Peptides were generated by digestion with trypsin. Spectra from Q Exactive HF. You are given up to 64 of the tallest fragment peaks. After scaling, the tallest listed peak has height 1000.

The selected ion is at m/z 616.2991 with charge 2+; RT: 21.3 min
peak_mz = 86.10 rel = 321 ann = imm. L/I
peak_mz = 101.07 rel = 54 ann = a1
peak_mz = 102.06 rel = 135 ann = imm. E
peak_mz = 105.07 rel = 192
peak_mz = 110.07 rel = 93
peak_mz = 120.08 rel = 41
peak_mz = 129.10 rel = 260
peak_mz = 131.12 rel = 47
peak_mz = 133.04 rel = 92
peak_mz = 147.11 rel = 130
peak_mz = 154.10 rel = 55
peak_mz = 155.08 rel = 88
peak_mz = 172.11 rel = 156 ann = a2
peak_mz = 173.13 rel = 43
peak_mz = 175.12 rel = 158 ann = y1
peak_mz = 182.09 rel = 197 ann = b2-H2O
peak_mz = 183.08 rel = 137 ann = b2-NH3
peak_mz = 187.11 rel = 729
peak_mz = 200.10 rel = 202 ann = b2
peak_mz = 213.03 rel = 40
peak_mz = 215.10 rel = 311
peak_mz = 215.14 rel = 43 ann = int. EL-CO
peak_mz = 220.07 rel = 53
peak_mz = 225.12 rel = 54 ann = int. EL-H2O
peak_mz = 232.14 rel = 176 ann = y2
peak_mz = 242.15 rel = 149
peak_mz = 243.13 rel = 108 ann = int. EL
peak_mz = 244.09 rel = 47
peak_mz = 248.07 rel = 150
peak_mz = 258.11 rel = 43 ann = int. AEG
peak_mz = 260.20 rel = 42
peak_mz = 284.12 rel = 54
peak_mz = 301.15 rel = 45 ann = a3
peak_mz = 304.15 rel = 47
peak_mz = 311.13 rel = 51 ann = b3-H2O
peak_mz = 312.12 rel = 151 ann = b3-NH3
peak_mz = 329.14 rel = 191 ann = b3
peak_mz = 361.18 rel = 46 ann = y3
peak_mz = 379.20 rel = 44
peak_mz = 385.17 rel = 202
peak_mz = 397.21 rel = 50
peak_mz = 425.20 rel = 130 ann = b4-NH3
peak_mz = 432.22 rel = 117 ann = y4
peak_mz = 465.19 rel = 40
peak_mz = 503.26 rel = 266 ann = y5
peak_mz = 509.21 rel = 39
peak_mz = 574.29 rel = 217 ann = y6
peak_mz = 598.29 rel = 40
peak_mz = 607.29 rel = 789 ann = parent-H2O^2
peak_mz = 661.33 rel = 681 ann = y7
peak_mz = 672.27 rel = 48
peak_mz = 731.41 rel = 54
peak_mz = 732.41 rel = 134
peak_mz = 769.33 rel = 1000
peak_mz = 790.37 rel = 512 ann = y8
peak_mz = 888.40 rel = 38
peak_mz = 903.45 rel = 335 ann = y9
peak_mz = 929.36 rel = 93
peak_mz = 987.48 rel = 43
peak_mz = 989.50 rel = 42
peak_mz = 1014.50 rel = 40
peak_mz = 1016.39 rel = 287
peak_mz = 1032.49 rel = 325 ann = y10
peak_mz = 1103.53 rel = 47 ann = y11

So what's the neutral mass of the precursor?
Subtract 1.00728 from the m/z and multiply the result by 2: 1230.584 Da.

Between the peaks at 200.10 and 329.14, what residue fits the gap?
Spacing 129.04 -> glutamate (E), residue mass 129.04.

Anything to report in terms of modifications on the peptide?
Nope.

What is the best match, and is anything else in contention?
QAELESAAAEGR, 99%
Looks chimeric with: DVSC(+57.02)PYC(+57.02)SSR [z=2] - 215.10 b2 | 509.21 y4 | 672.27 y5 | 769.33 y6 | 929.36 y7 | 1016.39 y8